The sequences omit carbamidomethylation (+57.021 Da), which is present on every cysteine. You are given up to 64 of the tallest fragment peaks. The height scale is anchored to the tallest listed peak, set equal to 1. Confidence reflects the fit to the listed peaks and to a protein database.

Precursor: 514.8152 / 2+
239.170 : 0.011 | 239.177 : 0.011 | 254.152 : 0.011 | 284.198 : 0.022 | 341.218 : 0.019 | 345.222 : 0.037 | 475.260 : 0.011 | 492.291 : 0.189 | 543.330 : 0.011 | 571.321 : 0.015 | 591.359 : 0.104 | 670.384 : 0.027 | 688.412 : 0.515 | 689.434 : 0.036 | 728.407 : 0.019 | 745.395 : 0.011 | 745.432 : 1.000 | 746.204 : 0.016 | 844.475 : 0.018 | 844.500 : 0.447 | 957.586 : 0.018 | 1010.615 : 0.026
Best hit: ALVGPVFAVR, secure, 99%
Protein: Prepilin-type N-terminal cleavage/methylation domain-containing protein (Amuc_1524, B2ULF8)
Precursor neutral mass: 1027.616 Da
Order taken from the database: A8-R10
Peak assignments:
745.432 → y7
688.412 → y6
844.500 → y8
492.291 → y4
591.359 → y5
345.222 → y3
284.198 → b3
728.407 → y7-NH3
341.218 → b4
957.586 → y9
475.260 → y4-NH3

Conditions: organism=Akkermansia muciniphila ATCC BAA-835. Conditions of this sample: strain: ATCC BAA-835; treatment: monoculture; medium: BHI base medium; material: cell pellet; time: 24 h. The sample was digested using trypsin. The instrument in this experiment was timsTOF Pro.